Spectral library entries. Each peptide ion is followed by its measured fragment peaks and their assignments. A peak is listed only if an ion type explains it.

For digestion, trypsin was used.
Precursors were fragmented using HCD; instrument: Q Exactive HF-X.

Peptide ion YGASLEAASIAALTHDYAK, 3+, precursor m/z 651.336
129.104 14 y1-H2O
130.088 9 y1-NH3
136.078 100 immonium Y
147.115 18 y1
193.100 14 a2
201.126 98 y2-NH3
221.095 63 b2
292.133 15 b3
361.156 8 b4-H2O
496.244 8 y4
633.307 28 y5
666.361 8 y13^2
730.881 9 y14^2
734.355 17 y6
847.442 17 y7
918.480 22 y8
989.517 35 y9
1102.609 19 y10
1189.635 16 y11
1260.675 8 y12
Assignment confidence: highly likely

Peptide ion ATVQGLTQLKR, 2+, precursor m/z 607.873
101.073 10 immonium Q
145.099 15 a2
155.084 9 b2-H2O
173.095 27 b2
173.131 7 int. TV-CO
175.121 25 y1
201.126 6 int. TV
228.137 29 int. VQ
244.169 8 a3
254.154 44 b3-H2O
272.164 6 b3
303.219 9 y2
311.175 17 int. TVQ-H2O
329.188 8 int. TVQ
400.224 5 b4
408.264 5 y7^2
416.304 7 y3
463.289 20 y8-H2O^2
463.783 34 y8-NH3^2
472.294 23 y8^2
521.829 37 y9^2
544.365 10 y4
572.353 11 y10^2
598.868 12 precursor-H2O^2
645.412 34 y5
758.498 14 y6
815.520 100 y7
926.554 13 y8-NH3
943.583 56 y8
1042.652 17 y9
Assignment confidence: almost certain